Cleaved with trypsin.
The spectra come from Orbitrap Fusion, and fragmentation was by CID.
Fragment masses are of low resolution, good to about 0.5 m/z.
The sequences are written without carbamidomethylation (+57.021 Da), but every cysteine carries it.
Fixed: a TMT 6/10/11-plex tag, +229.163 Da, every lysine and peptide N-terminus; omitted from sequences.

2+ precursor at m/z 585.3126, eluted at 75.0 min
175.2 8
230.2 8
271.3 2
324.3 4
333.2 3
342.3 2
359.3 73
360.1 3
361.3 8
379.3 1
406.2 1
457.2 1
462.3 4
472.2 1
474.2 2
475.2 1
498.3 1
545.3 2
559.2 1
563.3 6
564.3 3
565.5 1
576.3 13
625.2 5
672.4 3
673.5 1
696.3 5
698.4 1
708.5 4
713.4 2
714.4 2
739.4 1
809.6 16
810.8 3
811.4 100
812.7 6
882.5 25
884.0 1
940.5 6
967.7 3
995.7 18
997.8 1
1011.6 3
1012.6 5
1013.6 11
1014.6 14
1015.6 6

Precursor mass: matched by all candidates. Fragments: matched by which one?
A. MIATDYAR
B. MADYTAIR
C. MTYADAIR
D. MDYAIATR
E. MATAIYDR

C - MTYADAIR. b and y ions with a match: 8 for A, 8 for B, 13 for C, 5 for D and 4 for E.

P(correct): 99%
Marked peaks: b5 at 811.4 | y3 at 359.3 | b6 at 882.5 | b7 at 995.7 | y7 at 809.6 | precursor-H2O(2+) at 576.3 | y1 at 175.2 | b1 at 361.3 | b3 at 625.2 | b4 at 696.3 | y6 at 708.5 | b2 at 462.3 | y3 iso1 at 360.1 | a1 at 333.2 | y3-NH3 at 342.3 | y5 at 545.3 | y2-NH3 at 271.3